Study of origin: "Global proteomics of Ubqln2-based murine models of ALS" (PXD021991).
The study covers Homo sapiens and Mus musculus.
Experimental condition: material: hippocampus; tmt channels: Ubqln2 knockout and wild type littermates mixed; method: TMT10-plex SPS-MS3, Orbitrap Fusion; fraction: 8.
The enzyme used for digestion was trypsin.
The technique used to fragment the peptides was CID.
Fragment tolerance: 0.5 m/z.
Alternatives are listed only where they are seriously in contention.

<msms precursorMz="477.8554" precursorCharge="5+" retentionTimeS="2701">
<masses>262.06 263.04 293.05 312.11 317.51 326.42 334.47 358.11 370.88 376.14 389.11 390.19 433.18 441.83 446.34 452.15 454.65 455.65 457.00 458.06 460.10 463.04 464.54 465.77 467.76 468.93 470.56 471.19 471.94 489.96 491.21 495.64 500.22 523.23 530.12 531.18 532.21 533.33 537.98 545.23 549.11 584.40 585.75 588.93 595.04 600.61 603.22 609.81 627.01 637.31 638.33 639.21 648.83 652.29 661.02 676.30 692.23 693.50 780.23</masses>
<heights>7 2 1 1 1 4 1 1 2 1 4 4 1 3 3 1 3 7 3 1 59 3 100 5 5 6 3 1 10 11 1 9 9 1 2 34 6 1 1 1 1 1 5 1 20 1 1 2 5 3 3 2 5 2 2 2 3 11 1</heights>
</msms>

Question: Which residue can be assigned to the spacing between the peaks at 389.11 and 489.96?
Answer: Gap of 100.85 observed, consistent with residue mass 101.05 for threonine (T).

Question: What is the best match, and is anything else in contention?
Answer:
- (+229.16)-SVDSRPQPAEHPDHLTITR: very high

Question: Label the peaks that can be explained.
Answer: y3 at 389.11; y4 at 489.96; b7++ at 500.22; b3 at 531.18; b3 13C at 532.21; b14+++ at 595.04; y10++ at 609.81; b10++ at 648.83; y12++ at 693.50

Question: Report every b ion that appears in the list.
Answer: b3, b7, b10 and b14.